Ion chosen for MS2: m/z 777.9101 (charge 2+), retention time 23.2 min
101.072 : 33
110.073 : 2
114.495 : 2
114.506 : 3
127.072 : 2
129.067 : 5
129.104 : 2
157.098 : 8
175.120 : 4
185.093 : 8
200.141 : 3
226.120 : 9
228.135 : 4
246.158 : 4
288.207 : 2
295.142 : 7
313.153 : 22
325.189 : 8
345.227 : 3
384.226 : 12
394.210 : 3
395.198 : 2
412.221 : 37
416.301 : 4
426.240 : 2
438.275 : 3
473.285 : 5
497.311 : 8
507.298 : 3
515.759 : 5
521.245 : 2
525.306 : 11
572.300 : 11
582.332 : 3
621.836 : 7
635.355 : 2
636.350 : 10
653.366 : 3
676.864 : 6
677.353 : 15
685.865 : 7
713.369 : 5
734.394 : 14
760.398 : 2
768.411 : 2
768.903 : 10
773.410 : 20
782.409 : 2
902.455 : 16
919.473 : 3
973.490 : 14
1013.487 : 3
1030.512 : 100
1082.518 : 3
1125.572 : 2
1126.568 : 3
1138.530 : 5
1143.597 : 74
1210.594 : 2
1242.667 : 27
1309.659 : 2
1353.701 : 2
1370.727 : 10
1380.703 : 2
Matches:
  SPQVLGAEHYQVAR, probability 99%
Calculated mass: 1553.7950 Da
Mass error: +6.8 ppm
Backbone bonds with an ion: 13 of 13
Species: Acididesulfobacillus acetoxydans
Order not fixed by the main ion series: none
Fragment matches: 175.120 -> y(1) | 246.158 -> y(2) | 345.227 -> y(3) | 473.285 -> y(4) | 636.350 -> y(5) | 773.410 -> y(6) | 902.455 -> y(7) | 973.490 -> y(8) | 1030.512 -> y(9) | 515.759 -> y(9)++ | 1143.597 -> y(10) | 572.300 -> y(10)++ | 1242.667 -> y(11) | 621.836 -> y(11)++ | 1370.727 -> y(12) | 685.865 -> y(12)++ | 734.394 -> y(13)++ | 185.093 -> b(2) | 313.153 -> b(3) | 412.221 -> b(4) | 525.306 -> b(5) | 582.332 -> b(6) | 653.366 -> b(7) | 782.409 -> b(8) | 919.473 -> b(9) | 1210.594 -> b(11) | 1309.659 -> b(12) | 1380.703 -> b(13) | 1013.487 -> y(9)-NH3 | 1126.568 -> y(10)-NH3 | 1353.701 -> y(12)-NH3 | 676.864 -> y(12)-H2O++ | 677.353 -> y(12)-NH3++ | 295.142 -> b(3)-H2O | 394.210 -> b(4)-H2O | 395.198 -> b(4)-NH3 | 507.298 -> b(5)-H2O | 635.355 -> b(7)-H2O | 157.098 -> a(2) | 384.226 -> a(4) | 497.311 -> a(5) | 768.903 -> p-H2O++ | 129.067 -> internal GA | 200.141 -> internal QV-CO | 226.120 -> internal PQ | 228.135 -> internal QV | 325.189 -> internal PQV | 438.275 -> internal PQVL | 101.072 -> Q immonium | 110.073 -> H immonium

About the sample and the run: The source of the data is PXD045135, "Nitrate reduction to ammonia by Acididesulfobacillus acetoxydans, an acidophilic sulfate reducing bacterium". Derived from Acididesulfobacillus acetoxydans. The sample: strain: DSM 29876; material: cells; medium: anoxic basal medium with glycerol and yeast extract; time: mid-exponential phase; treatment: nitrate as electron acceptor (20 mM nitrate). Protein digestion was performed with trypsin. Measured on Orbitrap Exploris 480 (HCD).